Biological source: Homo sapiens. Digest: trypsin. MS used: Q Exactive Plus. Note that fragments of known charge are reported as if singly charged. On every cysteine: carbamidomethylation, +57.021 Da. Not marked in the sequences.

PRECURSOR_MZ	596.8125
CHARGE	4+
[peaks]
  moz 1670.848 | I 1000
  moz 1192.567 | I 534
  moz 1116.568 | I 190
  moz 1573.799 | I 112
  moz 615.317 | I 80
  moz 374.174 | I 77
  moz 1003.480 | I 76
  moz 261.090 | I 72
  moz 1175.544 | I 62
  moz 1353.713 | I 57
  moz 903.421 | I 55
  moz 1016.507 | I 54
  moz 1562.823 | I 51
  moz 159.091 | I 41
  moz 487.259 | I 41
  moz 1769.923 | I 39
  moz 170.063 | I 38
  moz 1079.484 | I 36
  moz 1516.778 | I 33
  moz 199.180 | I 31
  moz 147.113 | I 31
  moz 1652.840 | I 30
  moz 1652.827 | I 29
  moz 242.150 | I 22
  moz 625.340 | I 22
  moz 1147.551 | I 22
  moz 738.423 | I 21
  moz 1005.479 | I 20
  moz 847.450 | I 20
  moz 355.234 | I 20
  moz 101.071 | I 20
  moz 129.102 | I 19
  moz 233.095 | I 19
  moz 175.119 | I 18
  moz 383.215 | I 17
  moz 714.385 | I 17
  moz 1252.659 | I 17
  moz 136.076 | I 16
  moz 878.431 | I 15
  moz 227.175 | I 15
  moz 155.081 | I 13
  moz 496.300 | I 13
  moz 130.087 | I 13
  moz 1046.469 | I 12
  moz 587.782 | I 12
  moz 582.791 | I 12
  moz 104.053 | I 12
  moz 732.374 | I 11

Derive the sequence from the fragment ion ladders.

Charge 4+ and m/z 596.8125 put the neutral mass of the precursor at 2383.221 Da.

y ions, from the C-terminus, starting at water plus a proton (19.018):
y1 175.119: +156.101 = R
y3 383.215: +208.096 = possibly A + H (order not shown)
y4 496.300: +113.085 = L/I
y5 625.340: +129.040 = E
y6 738.423: +113.083 = L/I
y ion 1252.659: +514.236 = a gap, not read here
y ion 1353.713: +101.054 = T
y ion 1516.778: +163.065 = Y
y ion 1573.799: +57.021 = G
y ion 1670.848: +97.049 = P
y ion 1769.923: +99.075 = V
How far from the last y ion to MH+? 614.31 = a gap, not read here

Beginning at a proton (1.007), read the b ions from the N-terminus:
b2 261.090: +260.083 = possibly E + M (order not shown)
b3 374.174: +113.084 = L/I
b4 487.259: +113.085 = L/I
b5 615.317: +128.058 = Q
b6 714.385: +99.068 = V

The steps fix <260.083>LLQVPGYT<514.236>LEL<208.096>R, where a mass stands for residues that they leave open. Leu and Ile weigh the same, so both are written L.

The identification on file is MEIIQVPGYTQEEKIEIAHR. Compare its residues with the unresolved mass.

ME accounts for the 260.083 gap (calc. 260.083).
QEEK accounts for the 514.236 gap (calc. 514.239).
AH accounts for the 208.096 gap (calc. 208.096).
Peptide mass: 2383.221 Da (calculated).

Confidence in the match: firm
Fragment matches:
101.071	Imm-Q
104.053	Imm-M
136.076	Imm-Y
155.081	int. PG
175.119	y1
199.180	int. II-CO
227.175	int. II
233.095	a2
242.150	int. IQ
261.090	b2
355.234	int. IIQ
374.174	b3
383.215	y3
487.259	b4
496.300	y4
615.317	b5
625.340	y5
714.385	b6
738.423	y6
1252.659	y10
1353.713	y11
1516.778	y12
1573.799	y13
1652.840	y14-H2O
1670.848	y14
1769.923	y15